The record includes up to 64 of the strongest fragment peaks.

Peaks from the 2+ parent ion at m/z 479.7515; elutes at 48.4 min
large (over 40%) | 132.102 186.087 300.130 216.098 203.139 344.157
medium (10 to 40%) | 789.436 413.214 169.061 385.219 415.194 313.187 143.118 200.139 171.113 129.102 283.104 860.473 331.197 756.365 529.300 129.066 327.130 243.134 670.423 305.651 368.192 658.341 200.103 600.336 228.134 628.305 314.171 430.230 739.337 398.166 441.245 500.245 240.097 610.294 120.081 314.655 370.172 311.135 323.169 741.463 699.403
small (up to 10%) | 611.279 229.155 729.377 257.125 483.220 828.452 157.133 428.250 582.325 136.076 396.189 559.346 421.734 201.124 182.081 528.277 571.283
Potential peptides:
1) GQNISQQAL, confident
Error: +0.5 ppm | Intensity explained: 62% | Backbone bonds with an ion: 7 of 8 | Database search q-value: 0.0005 | Protein: Transcription factor Sp3 (SP3, Q02447)
Annotated peaks:
m/z 132.102: y(1)
m/z 169.061: b(2)-NH3
m/z 186.087: b(2)
m/z 200.103: int. QA
m/z 200.139: int. NI-CO
m/z 201.124: int. IS
m/z 203.139: y(2)
m/z 216.098: int. SQ
m/z 228.134: int. NI
m/z 257.125: int. QQ
m/z 283.104: b(3)-NH3
m/z 300.130: b(3)
m/z 313.187: y(3)-H2O
m/z 314.171: y(3)-NH3
m/z 331.197: y(3)
m/z 344.157: int. SQQ
m/z 385.219: a(4)
m/z 396.189: b(4)-NH3
m/z 413.214: b(4)
m/z 415.194: int. SQQA
m/z 441.245: y(4)-H2O
m/z 483.220: b(5)-NH3
m/z 500.245: b(5)
m/z 528.277: y(5)-H2O
m/z 610.294: b(6)-H2O
m/z 611.279: b(6)-NH3
m/z 628.305: b(6)
m/z 739.337: b(7)-NH3
m/z 756.365: b(7)
Looks chimeric with: VATEKAVEL/2 at m/z 480.27, with b(2) 171.113, b(5) 529.300, y(5) 559.346, b(6) 600.336, b(7) 699.403, y(7) 789.436, b(8) 828.452, y(8) 860.473

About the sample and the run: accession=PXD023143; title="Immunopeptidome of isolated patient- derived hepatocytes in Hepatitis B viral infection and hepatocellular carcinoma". Organism(s): Homo sapiens. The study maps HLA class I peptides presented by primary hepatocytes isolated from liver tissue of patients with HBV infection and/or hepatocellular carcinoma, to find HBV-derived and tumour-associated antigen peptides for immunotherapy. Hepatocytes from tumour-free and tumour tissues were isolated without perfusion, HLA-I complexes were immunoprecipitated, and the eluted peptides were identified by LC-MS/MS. Recorded for this sample: extract: HLA-I bound peptides (immunoprecipitation). The samples were not digested with a protease. Acquisition: HCD on Orbitrap Fusion Lumos.